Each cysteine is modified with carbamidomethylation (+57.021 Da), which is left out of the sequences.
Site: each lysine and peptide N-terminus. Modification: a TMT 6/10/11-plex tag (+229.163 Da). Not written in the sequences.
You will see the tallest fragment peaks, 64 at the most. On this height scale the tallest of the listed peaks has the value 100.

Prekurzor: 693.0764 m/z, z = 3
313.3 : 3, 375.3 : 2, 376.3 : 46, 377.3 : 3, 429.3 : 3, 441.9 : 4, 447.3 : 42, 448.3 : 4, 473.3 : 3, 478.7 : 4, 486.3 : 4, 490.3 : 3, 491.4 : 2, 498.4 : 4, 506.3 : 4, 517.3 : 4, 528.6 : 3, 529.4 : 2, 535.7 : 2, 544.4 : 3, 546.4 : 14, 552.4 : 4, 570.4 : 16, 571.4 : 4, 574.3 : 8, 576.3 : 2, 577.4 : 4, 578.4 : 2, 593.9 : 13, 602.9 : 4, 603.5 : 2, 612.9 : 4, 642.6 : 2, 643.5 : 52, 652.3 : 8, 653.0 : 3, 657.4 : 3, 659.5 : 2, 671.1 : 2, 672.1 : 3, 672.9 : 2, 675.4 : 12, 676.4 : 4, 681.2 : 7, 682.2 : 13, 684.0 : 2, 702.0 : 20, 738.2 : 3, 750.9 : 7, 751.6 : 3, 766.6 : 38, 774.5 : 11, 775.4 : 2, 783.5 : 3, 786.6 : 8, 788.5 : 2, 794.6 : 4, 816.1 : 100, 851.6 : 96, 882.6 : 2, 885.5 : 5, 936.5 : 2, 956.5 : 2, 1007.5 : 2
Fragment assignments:
- 376.3: y(1)
- 447.3: y(2)
- 546.4: y(3)
- 675.4: y(4)
- 774.5: y(5)
- 751.6: y(12)^2
- 576.3: b(3)
- 786.6: b(5)
- 885.5: b(6)
- 956.5: b(7)
- 602.9: b(9)^2
- 702.0: b(11)^2
- 766.6: b(12)^2
- 816.1: b(13)^2
- 429.3: y(2)-H2O
- 529.4: y(3)-NH3
- 593.9: b(9)-H2O^2
- 643.5: b(10)-H2O^2
- 676.4: y(4) iso1
- 775.4: y(5) iso1
Suggested sequence: M(+15.99)AQPIVAFTVVEVAK (0.99)
Modifications: oxidation on M1
Monoisotopic mass: 2076.2059 Da
Precursor mass error: +0.7 ppm
Source protein: RNA helicase aquarius (AQR, O60306)
Position in protein: 510-524
Species: Homo sapiens
Precursor neutral mass: 2076.207 Da
Residues the ladder does not order: M1-Q3, P4-I5, F8-T9

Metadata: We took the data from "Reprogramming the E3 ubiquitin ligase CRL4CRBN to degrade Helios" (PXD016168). The sample was sourced from Homo sapiens. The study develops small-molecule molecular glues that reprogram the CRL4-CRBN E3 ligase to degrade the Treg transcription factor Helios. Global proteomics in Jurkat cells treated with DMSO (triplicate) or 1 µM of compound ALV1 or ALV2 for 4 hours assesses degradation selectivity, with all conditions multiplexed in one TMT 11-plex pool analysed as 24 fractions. Enzyme: trypsin. Peptides were fragmented with CID and the spectra were recorded on Orbitrap Fusion Lumos. Low-resolution MS/MS; allow 0.5 m/z on fragment masses.